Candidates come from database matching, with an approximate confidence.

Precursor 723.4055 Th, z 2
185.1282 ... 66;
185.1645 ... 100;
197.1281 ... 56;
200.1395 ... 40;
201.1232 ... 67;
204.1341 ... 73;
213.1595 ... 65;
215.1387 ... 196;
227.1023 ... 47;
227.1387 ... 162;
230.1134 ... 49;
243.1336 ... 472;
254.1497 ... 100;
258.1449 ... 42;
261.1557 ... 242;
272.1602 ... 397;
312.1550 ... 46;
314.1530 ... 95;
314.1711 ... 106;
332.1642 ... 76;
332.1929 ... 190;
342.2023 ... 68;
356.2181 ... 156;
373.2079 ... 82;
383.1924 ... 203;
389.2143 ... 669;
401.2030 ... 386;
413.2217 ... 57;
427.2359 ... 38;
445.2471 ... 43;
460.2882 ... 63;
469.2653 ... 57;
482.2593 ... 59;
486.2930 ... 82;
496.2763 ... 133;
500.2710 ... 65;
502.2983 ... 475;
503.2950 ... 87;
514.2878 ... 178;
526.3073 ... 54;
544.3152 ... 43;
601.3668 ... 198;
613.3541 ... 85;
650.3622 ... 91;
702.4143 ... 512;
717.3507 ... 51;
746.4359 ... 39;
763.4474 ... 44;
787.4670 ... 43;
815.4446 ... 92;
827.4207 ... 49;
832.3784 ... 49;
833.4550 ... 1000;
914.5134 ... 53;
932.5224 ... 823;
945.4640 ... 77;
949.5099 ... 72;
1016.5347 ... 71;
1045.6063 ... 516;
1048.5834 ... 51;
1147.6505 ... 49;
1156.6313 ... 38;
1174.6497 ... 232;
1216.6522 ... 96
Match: SALELVMTVIGAGGK, 99%
Explained intensity: 83%
Bond coverage: 11 of 14
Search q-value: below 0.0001
Protein's organism: Chlorobaculum tepidum
Measured neutral mass: 1444.796 Da
Order not shown by the fragments: S1-L3, G14-K15
Fragment matches: internal AL at 185.1282 | internal LV-28 at 185.1645 | internal TV at 201.1232 | y2 at 204.1341 | internal LV at 213.1595 | internal LE-28 at 215.1387 | internal LE at 243.1336 | b3-18 at 254.1497 | y3 at 261.1557 | b3 at 272.1602 | internal VMT-18 at 314.1530 | internal ALE at 314.1711 | internal VMT at 332.1642 | y4 at 332.1929 | internal ELV at 342.2023 | internal LEL at 356.2181 | a4 at 373.2079 | b4-18 at 383.1924 | y5 at 389.2143 | b4 at 401.2030 | internal LVMT at 445.2471 | a5 at 486.2930 | b5-18 at 496.2763 | y6 at 502.2983 | b5 at 514.2878 | y7 at 601.3668 | b6 at 613.3541 | y8 at 702.4143 | y9-18 at 815.4446 | y9 at 833.4550 | y10-18 at 914.5134 | y10 at 932.5224 | y11 at 1045.6063 | y12-18 at 1156.6313 | y12 at 1174.6497

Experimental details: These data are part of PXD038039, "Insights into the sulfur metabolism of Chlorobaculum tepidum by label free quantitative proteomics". The sample was taken from Chlorobaculum tepidum TLS. Sample conditions: material: whole cell lysate; time: 20 hours post incubation. Enzyme used for proteolysis: trypsin. The experiment used HCD for fragmentation.